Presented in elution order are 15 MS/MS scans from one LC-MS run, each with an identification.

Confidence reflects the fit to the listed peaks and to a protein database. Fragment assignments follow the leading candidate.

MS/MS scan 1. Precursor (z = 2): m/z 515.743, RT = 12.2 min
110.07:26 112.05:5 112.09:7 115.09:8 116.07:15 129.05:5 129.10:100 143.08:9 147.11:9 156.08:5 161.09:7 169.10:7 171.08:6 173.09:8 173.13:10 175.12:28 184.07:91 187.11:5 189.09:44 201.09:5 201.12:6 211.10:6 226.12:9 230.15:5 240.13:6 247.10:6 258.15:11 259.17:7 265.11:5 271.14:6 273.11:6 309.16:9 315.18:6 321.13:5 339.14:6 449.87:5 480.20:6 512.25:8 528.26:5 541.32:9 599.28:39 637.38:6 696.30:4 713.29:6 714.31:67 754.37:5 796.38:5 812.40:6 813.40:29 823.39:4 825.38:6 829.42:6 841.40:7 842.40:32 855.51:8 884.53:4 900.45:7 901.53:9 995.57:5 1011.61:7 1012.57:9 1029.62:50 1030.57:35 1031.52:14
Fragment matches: 112.09 is immonium R-NH3 | 161.09 is a2 | 171.08 is b2-H2O | 175.12 is y1 | 189.09 is b2 | 512.25 is y4 | 599.28 is y5 | 696.30 is y6-H2O | 714.31 is y6 | 825.38 is y7-NH3 | 842.40 is y7
Best hit: STKDSYSSR
Reliability: very strong

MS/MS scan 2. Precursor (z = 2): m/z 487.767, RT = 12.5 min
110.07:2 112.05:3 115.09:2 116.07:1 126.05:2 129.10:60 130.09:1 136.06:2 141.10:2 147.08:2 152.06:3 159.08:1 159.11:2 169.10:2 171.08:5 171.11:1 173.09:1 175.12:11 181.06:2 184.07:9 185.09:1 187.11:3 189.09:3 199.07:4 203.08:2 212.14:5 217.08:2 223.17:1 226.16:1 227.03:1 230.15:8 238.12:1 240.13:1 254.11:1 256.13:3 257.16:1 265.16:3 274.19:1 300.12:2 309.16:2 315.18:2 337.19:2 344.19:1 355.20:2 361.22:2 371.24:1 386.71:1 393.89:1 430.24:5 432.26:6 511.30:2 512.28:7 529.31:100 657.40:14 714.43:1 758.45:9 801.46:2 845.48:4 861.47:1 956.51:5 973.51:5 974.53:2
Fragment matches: 141.10 is int(PA-CO) | 159.08 is int(AS) | 159.11 is int(SV-CO) | 169.10 is int(PA) | 175.12 is y1 | 187.11 is int(SV) | 189.09 is a2 | 199.07 is b2-H2O | 212.14 is int(TK-H2O) | 217.08 is b2 | 226.16 is int(KP) | 230.15 is int(TK) | 238.12 is int(PAS-H2O) | 256.13 is int(PAS) | 257.16 is y2-NH3 | 265.16 is y5²⁺ | 274.19 is y2 | 300.12 is b3-H2O | 344.19 is y3-NH3 | 355.20 is int(PASV) | 361.22 is y3 | 432.26 is y4 | 511.30 is y5-H2O | 512.28 is y5-NH3 | 529.31 is y5 | 657.40 is y6 | 758.45 is y7 | 845.48 is y8 | 974.53 is prec
Best hit: ESTKPASVR
Reliability: very strong

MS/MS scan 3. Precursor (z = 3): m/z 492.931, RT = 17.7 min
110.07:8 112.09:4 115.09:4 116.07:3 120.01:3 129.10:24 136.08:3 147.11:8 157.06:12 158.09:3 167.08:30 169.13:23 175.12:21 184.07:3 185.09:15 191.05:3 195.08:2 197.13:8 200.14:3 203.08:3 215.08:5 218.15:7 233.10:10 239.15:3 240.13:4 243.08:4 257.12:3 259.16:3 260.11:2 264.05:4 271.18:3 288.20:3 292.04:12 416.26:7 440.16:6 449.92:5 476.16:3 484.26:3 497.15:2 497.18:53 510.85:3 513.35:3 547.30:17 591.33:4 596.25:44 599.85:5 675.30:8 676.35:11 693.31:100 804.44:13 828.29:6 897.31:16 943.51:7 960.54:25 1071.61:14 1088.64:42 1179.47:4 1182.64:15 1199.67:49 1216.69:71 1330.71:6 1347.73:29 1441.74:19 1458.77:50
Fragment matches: 112.09 is immonium R-NH3 | 158.09 is y1-NH3 | 175.12 is y1 | 233.10 is a2 | 243.08 is b2-H2O | 271.18 is y2-NH3 | 288.20 is y2 | 416.26 is y3 | 449.92 is y10³⁺ | 547.30 is y4 | 599.85 is y9-H2O²⁺ | 676.35 is y5 | 804.44 is y6 | 943.51 is y7-NH3 | 960.54 is y7 | 1071.61 is y8-NH3 | 1088.64 is y8 | 1199.67 is y9-NH3 | 1216.69 is y9 | 1330.71 is y10-NH3 | 1347.73 is y10
Best hit: EMQKRKEMQLR
Reliability: very strong

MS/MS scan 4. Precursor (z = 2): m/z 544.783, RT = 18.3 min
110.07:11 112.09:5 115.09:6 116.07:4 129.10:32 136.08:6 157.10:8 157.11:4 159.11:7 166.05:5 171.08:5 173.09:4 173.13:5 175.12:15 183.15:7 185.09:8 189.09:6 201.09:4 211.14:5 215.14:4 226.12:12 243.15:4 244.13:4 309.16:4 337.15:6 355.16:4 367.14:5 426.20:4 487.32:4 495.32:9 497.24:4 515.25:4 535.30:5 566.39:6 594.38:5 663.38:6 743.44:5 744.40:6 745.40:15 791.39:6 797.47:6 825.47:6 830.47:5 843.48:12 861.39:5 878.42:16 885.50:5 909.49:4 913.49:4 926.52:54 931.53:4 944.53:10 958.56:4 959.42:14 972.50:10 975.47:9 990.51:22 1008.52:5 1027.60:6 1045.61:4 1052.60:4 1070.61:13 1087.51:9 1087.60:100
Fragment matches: 183.15 is a2 | 211.14 is b2 | 515.25 is y5-NH3 | 791.39 is y8 | 861.39 is y9-NH3 | 878.42 is y9 | 975.47 is y10
Best hit: LPSSTAAENKA
Reliability: strong

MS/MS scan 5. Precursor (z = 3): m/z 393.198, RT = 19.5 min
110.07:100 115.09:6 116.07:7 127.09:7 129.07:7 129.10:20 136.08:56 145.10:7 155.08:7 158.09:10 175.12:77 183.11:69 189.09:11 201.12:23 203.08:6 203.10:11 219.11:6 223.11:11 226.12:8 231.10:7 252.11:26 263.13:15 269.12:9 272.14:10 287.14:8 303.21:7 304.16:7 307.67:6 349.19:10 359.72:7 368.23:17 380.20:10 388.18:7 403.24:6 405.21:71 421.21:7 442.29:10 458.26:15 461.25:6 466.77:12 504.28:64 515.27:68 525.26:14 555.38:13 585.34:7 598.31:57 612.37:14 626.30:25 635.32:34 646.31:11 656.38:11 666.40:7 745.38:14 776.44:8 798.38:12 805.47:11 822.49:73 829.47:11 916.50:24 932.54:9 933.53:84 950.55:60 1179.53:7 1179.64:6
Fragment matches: 110.07 is immonium H | 136.08 is immonium Y | 158.09 is y1-NH3 | 175.12 is y1 | 252.11 is b2 | 263.13 is b4-H2O²⁺ | 272.14 is b4²⁺ | 287.14 is y2-NH3 | 304.16 is y2 | 380.20 is b3 | 388.18 is y3-NH3 | 405.21 is y3 | 504.28 is y4 | 525.26 is b4-H2O | 635.32 is y5 | 798.38 is y6
Best hit: HNKYMVTER
Reliability: very strong

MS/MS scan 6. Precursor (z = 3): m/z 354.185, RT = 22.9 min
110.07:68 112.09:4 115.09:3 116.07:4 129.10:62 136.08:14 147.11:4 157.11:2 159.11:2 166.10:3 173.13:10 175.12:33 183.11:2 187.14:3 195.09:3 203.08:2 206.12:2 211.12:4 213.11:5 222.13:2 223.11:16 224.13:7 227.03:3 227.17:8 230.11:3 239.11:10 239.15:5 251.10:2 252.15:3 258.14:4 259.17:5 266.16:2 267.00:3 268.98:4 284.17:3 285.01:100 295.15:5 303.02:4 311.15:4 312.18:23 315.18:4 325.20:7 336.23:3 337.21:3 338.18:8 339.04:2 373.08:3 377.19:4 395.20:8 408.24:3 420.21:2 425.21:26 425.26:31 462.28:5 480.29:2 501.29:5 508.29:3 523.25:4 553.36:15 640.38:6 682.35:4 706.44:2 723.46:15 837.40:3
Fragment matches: 112.09 is immonium R-NH3 | 136.08 is immonium Y | 157.11 is y1-H2O | 175.12 is y1 | 213.11 is y3²⁺ | 223.11 is a2 | 251.10 is b2 | 338.18 is y2 | 425.21 is y3 | 523.25 is b5 | 682.35 is y6
Best hit: SYKGSISYR
Reliability: very strong
Probably co-isolated: HTVGLKLHR, 3+, precursor 354.22. Ions: 239.11 is b2 | 312.18 is y2 | 395.20 is b4 | 425.26 is y3 | 508.29 is b5 | 553.36 is y4 | 723.46 is y6

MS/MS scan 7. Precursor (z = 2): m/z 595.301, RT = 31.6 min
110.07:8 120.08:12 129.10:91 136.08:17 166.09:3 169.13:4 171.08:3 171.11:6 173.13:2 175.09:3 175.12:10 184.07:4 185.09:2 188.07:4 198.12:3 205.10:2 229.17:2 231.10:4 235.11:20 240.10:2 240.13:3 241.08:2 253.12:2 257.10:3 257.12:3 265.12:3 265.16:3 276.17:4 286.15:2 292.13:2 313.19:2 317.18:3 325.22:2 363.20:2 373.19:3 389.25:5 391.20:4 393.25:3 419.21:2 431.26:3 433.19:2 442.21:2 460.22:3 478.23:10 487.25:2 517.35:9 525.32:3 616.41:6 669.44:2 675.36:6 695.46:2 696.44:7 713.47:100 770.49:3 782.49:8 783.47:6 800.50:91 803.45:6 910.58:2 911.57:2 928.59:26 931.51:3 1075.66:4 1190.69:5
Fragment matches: 205.10 is y1 | 231.10 is a2 | 241.08 is b2-H2O | 292.13 is y2 | 373.19 is y3-H2O | 391.20 is y3 | 675.36 is y5 | 803.45 is y6 | 931.51 is y7
Best hit: EEQKQRVSW
Reliability: strong

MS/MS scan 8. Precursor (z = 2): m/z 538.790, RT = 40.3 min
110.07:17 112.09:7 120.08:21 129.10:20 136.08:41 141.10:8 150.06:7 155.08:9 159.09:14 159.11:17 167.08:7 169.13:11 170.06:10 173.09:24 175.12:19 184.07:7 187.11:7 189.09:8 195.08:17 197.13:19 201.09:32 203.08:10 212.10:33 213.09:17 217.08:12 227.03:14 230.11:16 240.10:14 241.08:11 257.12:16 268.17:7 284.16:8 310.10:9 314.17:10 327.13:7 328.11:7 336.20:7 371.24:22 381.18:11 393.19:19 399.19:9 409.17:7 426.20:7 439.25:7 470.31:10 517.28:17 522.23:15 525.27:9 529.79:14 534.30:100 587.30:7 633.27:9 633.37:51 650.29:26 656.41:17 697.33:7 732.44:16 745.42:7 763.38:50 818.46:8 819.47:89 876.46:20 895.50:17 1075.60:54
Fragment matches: 112.09 is immonium R-NH3 | 136.08 is immonium Y | 230.11 is a2 | 240.10 is b2-H2O | 241.08 is b2-NH3 | 327.13 is b3-H2O | 328.11 is b3-NH3 | 426.20 is b4-H2O | 439.25 is b8-H2O²⁺ | 517.28 is y4-NH3 | 525.27 is b5-H2O | 529.79 is prec-H2O²⁺ | 534.30 is y4 | 633.37 is y5 | 732.44 is y6 | 819.47 is y7 | 895.50 is b8
Best hit: QESVVPVRY
Reliability: very strong
Probably co-isolated: AEILQESRM, 2+, precursor 538.77. Ions: 150.06 is y1 | 201.09 is b2 | 314.17 is b3 | 393.19 is y3 | 522.23 is y4 | 650.29 is y5 | 763.38 is y6 | 876.46 is y7

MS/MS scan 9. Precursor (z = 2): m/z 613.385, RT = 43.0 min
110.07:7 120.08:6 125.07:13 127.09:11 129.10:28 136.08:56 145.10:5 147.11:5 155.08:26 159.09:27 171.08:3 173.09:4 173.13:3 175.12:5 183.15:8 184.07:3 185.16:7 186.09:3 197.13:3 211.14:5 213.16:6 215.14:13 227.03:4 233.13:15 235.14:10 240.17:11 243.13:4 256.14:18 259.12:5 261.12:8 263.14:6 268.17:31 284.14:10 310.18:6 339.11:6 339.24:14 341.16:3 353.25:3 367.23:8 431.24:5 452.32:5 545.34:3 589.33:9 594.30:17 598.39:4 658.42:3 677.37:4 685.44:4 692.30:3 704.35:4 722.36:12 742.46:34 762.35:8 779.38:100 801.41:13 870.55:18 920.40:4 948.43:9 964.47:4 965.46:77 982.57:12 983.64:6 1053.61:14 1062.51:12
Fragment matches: 175.12 is y1 | 215.14 is a2 | 243.13 is b2 | 685.44 is y6 | 742.46 is y7 | 870.55 is y8 | 983.64 is y9
Best hit: EILKGGVLIQR
Reliability: strong

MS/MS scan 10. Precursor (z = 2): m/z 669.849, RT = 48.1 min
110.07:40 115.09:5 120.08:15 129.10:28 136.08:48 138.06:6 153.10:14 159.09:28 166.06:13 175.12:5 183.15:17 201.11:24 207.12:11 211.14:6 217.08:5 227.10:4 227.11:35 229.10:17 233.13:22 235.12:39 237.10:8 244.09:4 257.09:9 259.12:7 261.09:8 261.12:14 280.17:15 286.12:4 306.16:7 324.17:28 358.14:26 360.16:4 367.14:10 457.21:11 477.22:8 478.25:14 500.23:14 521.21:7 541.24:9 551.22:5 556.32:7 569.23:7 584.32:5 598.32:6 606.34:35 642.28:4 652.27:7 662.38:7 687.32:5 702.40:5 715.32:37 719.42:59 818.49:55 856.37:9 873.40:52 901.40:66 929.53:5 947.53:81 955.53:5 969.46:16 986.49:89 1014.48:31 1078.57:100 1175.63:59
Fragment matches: 136.08 is immonium Y | 233.13 is a2 | 261.12 is b2 | 358.14 is int(PME) | 360.16 is int(MEV) | 457.21 is int(PMEV) | 478.25 is y4 | 521.21 is b4 | 606.34 is y5 | 702.40 is y6-NH3 | 719.42 is y6 | 818.49 is y7 | 929.53 is y8-H2O | 947.53 is y8 | 1078.57 is y9 | 1175.63 is y10
Best hit: YPMEVLKTRMA
Reliability: very strong

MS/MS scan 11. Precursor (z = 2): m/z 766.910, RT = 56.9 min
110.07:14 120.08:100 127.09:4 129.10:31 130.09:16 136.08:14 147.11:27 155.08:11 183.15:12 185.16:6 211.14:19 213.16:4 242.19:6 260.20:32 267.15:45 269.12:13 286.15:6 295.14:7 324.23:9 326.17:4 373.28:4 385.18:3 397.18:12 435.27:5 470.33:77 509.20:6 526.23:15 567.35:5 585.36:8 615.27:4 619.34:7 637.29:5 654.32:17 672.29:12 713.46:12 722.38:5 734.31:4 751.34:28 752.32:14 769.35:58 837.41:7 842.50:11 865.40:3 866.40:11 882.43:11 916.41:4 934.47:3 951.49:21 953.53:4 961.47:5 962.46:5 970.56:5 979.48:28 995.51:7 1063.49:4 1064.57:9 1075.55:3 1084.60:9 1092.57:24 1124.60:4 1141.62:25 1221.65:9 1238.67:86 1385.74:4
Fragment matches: 120.08 is immonium F | 127.09 is int(PG-CO) | 129.10 is y1-H2O | 130.09 is y1-NH3 | 147.11 is y1 | 155.08 is int(PG) | 183.15 is int(PL-CO) | 211.14 is int(PL) | 242.19 is y2-H2O | 260.20 is y2 | 267.15 is a2 | 269.12 is int(PGN) | 295.14 is b2 | 324.23 is int(PLL) | 326.17 is int(DPL) | 373.28 is y3 | 397.18 is int(PGNQ) | 470.33 is y4 | 526.23 is int(PGNQE) | 567.35 is y5-H2O | 585.36 is y5 | 654.32 is int(PGNQEK) | 713.46 is y6 | 842.50 is y7 | 953.53 is y8-NH3 | 970.56 is y8 | 1063.49 is b9 | 1084.60 is y9 | 1124.60 is y10-NH3 | 1141.62 is y10 | 1221.65 is y11-NH3 | 1238.67 is y11 | 1385.74 is y12
Best hit: FFPGNQEKDPLLK
Reliability: very strong

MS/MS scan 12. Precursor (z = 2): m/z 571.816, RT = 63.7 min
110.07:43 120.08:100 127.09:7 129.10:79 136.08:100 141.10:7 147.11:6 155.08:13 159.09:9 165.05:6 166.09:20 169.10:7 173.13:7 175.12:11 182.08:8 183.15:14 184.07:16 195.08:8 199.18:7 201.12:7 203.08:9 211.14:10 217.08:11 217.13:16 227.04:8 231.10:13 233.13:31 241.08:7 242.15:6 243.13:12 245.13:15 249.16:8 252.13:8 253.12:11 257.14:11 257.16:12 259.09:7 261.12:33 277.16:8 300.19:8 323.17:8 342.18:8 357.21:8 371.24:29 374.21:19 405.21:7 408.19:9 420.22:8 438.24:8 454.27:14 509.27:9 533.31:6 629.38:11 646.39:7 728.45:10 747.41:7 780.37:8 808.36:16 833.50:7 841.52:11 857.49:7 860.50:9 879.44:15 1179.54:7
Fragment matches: 120.08 is immonium F | 136.08 is immonium Y | 217.13 is a2 | 242.15 is int(IAG) | 245.13 is b2 | 253.12 is y2 | 257.16 is int(AGK) | 374.21 is int(PYL) | 408.19 is b3 | 420.22 is y4-H2O | 438.24 is y4 | 509.27 is y5
Best hit: FPYLIAGKYA
Reliability: very strong

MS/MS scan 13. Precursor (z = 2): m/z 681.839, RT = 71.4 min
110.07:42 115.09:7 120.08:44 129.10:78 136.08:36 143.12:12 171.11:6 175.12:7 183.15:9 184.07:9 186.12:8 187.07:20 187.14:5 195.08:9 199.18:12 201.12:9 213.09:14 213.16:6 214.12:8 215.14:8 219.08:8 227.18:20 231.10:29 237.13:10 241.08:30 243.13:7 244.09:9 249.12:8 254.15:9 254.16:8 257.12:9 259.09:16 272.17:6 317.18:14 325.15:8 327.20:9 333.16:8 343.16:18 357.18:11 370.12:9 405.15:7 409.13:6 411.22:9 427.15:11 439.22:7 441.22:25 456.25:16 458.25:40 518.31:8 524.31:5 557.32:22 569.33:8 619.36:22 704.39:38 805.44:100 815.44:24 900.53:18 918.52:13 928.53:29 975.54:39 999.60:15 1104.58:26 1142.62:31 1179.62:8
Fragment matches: 120.08 is immonium F | 231.10 is a2 | 241.08 is b2-H2O | 259.09 is b2 | 370.12 is b3-H2O | 427.15 is b4-H2O | 441.22 is y3-NH3 | 458.25 is y3 | 557.32 is y4 | 704.39 is y5 | 805.44 is y6 | 918.52 is y7 | 975.54 is y8 | 1104.58 is y9
Best hit: EEEGITFVPRW
Reliability: very strong

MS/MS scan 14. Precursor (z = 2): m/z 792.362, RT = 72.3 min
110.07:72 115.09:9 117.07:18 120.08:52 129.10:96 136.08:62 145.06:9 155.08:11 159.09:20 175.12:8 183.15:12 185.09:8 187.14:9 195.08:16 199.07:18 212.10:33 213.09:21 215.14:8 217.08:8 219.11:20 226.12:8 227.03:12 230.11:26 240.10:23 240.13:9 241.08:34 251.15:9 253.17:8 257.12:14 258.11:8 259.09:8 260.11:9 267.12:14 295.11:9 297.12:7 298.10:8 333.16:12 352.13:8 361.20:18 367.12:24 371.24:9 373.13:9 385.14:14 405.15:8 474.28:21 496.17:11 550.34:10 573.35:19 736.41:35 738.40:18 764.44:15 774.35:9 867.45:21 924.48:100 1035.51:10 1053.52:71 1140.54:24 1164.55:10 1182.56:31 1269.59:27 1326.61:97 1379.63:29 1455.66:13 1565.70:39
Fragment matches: 117.07 is int(GS-CO) | 136.08 is immonium Y | 145.06 is int(GS) | 159.09 is immonium W | 199.07 is int(SE-H2O) | 217.08 is int(SE) | 230.11 is a2 | 240.10 is b2-H2O | 241.08 is b2-NH3 | 258.11 is b2 | 259.09 is int(EE) | 267.12 is int(MY-CO) | 295.11 is int(MY) | 297.12 is b3-H2O | 298.10 is b3-NH3 | 352.13 is int(GMY) | 361.20 is y2 | 385.14 is b4-NH3 | 474.28 is y3 | 573.35 is y4 | 736.41 is y5 | 867.45 is y6 | 924.48 is y7 | 1035.51 is y8-H2O | 1053.52 is y8 | 1164.55 is y9-H2O | 1182.56 is y9 | 1269.59 is y10 | 1326.61 is y11 | 1379.63 is b12 | 1455.66 is y12
Best hit: QEGSEEGMYVLRW
Reliability: very strong

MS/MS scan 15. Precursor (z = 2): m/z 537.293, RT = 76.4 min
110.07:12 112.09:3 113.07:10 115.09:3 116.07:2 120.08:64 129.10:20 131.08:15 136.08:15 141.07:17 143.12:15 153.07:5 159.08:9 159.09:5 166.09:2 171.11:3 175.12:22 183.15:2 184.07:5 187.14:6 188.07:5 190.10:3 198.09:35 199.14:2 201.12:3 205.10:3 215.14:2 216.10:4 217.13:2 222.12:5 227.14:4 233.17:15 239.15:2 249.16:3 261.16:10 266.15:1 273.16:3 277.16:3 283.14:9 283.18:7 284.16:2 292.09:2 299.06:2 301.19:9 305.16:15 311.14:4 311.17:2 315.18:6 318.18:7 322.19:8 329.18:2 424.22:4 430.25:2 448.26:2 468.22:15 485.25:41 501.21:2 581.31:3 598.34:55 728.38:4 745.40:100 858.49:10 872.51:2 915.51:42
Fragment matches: 112.09 is immonium R-NH3 | 120.08 is immonium F | 131.08 is a2 | 136.08 is immonium Y | 141.07 is b2-H2O | 143.12 is int(GL-CO) | 159.08 is b2 | 171.11 is int(GL) | 175.12 is y1 | 198.09 is b3-H2O | 216.10 is b3 | 233.17 is int(LF-CO) | 249.16 is int(IY-CO) | 261.16 is int(LF) | 277.16 is int(IY) | 283.14 is int(YF-CO) | 301.19 is a4 | 305.16 is y2-NH3 | 311.14 is int(YF) | 311.17 is b4-H2O | 318.18 is int(GLF) | 322.19 is y2 | 329.18 is b4 | 424.22 is int(FIY) | 468.22 is y3-NH3 | 485.25 is y3 | 581.31 is y4-NH3 | 598.34 is y4 | 728.38 is y5-NH3 | 745.40 is y5 | 858.49 is y6 | 915.51 is y7
Best hit: GTGLFIYFR
Reliability: very strong

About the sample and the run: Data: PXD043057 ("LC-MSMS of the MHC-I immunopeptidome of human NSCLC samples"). This one is from Homo sapiens. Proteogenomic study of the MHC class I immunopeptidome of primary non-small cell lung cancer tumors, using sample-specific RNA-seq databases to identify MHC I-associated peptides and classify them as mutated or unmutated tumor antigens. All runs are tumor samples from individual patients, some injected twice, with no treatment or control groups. The sample: material: lung tumor tissue; clinical group: non-small cell lung carcinoma; extract: MHC class I immunoprecipitation (W6/32), eluted peptides. Protease: none. The peptides were measured on orbitrap.